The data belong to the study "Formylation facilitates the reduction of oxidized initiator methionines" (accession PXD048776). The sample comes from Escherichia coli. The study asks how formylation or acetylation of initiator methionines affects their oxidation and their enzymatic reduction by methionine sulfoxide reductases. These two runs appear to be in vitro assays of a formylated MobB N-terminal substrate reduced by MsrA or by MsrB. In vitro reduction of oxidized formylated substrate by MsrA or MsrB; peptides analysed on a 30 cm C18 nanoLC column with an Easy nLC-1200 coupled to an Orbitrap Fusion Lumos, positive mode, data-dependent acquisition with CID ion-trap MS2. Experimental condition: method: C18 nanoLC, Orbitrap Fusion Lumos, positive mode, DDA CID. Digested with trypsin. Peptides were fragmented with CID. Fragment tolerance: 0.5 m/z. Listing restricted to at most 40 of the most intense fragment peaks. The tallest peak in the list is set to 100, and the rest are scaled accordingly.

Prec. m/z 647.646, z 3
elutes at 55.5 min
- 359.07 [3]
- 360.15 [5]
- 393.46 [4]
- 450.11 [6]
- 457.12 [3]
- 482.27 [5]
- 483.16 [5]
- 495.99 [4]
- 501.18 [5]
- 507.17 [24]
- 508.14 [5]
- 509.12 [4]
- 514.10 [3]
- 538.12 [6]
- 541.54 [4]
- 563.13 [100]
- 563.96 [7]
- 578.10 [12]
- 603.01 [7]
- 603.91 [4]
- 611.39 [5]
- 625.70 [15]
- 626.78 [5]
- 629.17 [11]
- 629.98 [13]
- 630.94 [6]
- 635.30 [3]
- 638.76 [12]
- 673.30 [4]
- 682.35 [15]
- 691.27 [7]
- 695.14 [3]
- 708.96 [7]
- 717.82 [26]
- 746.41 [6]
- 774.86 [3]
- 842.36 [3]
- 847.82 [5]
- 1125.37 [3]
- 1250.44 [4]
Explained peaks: 450.11 y4 | 507.17 y5 +G | 578.10 y6 +A | 691.27 y7 +I | 847.82 y17 2+ | 538.12 b4 | 635.30 b5 +P | 1250.44 b12 | 625.70 b12 2+ | 682.35 b13 2+ +I | 717.82 b14 2+ +A | 746.41 b15 2+ +G | 774.86 b16 2+ +G | 501.18 y11-H2O 2+ | 508.14 y5 M+1
What it could be:
1. VFM[Dioxidation]QPASEGTGIIAGGAM[Oxidation]R: 40%
2. something else: 60%